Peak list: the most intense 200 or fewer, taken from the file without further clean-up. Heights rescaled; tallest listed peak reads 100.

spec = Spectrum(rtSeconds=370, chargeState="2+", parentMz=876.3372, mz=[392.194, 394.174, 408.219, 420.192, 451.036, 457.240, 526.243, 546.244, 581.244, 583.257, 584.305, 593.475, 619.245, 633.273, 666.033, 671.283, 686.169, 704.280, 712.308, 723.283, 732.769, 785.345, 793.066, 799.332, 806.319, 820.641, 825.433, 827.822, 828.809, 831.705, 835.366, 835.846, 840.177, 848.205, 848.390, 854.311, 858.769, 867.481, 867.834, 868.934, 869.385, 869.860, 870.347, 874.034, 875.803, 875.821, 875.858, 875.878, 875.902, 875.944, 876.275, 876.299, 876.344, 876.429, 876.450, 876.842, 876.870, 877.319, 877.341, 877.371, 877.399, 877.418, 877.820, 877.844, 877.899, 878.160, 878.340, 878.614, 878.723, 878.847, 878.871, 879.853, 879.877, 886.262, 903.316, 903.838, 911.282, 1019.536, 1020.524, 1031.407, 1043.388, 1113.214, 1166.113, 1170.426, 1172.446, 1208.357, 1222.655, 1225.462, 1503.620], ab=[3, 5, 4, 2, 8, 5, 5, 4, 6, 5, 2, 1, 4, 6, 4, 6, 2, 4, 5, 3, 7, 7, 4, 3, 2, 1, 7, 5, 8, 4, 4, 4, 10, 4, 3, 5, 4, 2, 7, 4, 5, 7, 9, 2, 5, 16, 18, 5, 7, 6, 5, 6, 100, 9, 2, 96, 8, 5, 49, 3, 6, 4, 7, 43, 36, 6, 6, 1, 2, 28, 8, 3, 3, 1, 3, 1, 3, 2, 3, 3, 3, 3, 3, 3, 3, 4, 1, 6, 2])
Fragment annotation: y3 +SC(cam)K at 394.174; y14++ at 827.822; b4 at 420.192; b5 +Y at 583.257; b6 +E at 712.308; b7 +S at 799.332; b13++ at 723.283; y6-H2O at 704.280; b10-H2O at 1172.446; precursor-NH3++ at 867.834; precursor++ at 876.344; precursor++ isotope at 876.842; precursor++ 2nd isotope at 877.341
Top hit: PNAHYESC(cam)AC(cam)PASC(cam)K (almost certain)
Chemical formula: C70H106N22O25S3 | Precursor error: -15.0 ppm | Cleavages seen: 7 of 14 | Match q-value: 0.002 | Cleavage: one end was not made by the enzyme

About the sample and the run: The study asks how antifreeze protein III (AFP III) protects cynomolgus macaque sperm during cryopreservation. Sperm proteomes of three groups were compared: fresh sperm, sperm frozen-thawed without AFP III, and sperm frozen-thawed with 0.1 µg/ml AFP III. Experimental condition: organism: Macaca fascicularis; material: sperm. enzyme=trypsin. The instrument used was timsTOF Pro.